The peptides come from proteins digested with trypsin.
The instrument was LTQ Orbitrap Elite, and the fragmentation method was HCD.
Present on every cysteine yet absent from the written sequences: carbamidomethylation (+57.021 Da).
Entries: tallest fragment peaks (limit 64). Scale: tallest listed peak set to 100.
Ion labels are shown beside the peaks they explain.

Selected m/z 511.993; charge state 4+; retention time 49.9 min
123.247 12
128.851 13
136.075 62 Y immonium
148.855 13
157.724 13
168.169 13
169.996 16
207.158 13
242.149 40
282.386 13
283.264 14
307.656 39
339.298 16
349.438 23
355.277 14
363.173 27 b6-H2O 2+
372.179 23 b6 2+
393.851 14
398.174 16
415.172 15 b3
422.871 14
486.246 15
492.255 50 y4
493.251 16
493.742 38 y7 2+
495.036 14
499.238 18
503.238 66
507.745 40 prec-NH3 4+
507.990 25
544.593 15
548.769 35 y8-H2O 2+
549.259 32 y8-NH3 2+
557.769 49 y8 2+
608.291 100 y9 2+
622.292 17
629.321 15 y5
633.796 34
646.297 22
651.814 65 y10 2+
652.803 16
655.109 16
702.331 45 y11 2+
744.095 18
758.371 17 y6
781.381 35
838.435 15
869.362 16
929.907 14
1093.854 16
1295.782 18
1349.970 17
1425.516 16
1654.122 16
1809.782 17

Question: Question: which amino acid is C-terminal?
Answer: Arginine, symbol R.

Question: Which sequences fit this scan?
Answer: YNHVQTSTQK[+100.0160]EHPGYR 99%

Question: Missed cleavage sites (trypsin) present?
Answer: Zero.

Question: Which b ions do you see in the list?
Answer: b3 and b6.

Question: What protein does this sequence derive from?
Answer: Protein MRH1 (MRH1, Q12117), residues 95 to 110; the same sequence is also encoded elsewhere (other genes: 1).

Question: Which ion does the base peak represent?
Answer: The identity of the m/z 608.291 peak is y9 2+: the last 9 residues (TQKEHPGYR), charge 2+.